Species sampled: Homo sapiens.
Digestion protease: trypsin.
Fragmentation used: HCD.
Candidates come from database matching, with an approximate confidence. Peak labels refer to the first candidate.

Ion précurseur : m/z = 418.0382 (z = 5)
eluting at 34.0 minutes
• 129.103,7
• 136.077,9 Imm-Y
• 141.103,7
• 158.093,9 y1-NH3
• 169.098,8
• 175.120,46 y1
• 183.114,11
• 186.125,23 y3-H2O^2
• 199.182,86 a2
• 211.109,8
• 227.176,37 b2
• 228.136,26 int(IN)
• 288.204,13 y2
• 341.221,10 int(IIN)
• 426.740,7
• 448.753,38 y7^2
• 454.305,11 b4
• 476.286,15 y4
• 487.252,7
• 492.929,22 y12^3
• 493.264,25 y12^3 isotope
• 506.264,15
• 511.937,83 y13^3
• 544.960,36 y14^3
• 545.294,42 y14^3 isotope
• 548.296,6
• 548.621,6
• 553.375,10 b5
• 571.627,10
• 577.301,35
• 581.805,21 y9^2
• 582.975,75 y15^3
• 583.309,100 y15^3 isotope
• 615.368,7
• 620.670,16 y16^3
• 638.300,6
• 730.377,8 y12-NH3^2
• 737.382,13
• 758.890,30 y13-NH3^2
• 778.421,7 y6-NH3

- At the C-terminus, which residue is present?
  It is arginine (R).

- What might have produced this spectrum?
  IIINVGGTRHETYRSTLR - high

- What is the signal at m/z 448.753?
  m/z 448.753 represents y7^2, namely the last 7 residues (TYRSTLR), charge 2+.

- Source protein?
  Voltage-gated potassium channel KCNC4 (KCNC4, Q03721), residues 38 to 55.

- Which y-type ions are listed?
  y1, y2, y4, y7, y9, y12, y13, y14, y15 and y16.